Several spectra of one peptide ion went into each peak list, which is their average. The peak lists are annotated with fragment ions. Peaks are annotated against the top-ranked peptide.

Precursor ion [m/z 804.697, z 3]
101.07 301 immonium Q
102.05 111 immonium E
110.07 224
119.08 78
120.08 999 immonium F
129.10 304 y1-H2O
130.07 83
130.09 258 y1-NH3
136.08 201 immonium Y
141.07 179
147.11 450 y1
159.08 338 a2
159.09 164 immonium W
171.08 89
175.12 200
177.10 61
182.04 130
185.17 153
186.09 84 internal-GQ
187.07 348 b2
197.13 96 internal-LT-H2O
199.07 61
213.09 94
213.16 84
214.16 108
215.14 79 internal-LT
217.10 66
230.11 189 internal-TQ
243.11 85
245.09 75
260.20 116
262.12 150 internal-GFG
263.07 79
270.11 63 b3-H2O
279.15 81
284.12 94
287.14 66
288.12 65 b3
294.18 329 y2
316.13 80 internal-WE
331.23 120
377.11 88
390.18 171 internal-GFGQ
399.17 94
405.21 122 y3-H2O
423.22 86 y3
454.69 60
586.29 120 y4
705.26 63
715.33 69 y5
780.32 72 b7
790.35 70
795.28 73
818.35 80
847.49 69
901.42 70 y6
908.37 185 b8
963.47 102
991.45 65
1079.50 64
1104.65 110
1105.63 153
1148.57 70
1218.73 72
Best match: GETQINDQLTGFGQWEYEFK + a sodium ion in place of a proton (+21.982 Da) (site open), firm, 99%
From protein: Putative outer membrane porin protein NmpC (nmpC, P21420); Organism: Escherichia coli

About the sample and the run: Origin (species): Escherichia coli. The fragmentation method was HCD.